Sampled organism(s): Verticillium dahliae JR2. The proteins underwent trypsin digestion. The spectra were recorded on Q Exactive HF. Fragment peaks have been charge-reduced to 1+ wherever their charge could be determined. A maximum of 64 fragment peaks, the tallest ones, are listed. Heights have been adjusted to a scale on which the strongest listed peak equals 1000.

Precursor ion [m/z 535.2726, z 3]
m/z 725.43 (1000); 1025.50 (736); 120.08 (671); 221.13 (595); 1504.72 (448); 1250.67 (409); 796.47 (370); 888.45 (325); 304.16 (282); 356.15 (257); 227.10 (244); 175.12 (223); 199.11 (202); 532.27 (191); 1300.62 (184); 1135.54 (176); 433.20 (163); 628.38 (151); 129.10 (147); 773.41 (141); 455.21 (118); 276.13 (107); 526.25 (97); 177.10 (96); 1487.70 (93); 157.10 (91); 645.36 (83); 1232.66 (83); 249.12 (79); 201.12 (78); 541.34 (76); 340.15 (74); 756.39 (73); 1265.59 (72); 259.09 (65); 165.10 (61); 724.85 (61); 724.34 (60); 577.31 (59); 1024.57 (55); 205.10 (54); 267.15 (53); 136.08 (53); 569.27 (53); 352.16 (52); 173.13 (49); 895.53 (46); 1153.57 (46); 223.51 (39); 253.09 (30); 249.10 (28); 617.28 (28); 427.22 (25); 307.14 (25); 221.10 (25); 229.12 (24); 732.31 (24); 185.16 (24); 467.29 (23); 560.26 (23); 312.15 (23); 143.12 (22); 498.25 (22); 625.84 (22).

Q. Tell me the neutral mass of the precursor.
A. 1602.796 Da, found by subtracting 1.00728 from the m/z and multiplying the difference by 3.

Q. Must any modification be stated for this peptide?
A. No modification to report.

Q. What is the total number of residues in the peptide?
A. Residues: 13.

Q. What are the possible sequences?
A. VGFFQHDQLVEER [fairly confident]

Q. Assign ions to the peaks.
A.
mz,ion
120.08,imm. F
129.10,a2
157.10,b2
175.12,y1
177.10,internal-GF-28
201.12,internal-VE-28
205.10,internal-GF
229.12,internal-VE
253.09,internal-HD
259.09,internal-EE
276.13,internal-FQ
304.16,b3
352.16,internal-GFF
433.20,y3
532.27,y4
560.26,internal-FFQH
645.36,y5
756.39,y6-17
773.41,y6
888.45,y7
1025.50,y8
1135.54,y9-18
1153.57,y9
1300.62,b11
1487.70,y12-17
1504.72,y12

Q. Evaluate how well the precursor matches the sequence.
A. The expected m/z is 535.2670, making the error +10.5 ppm.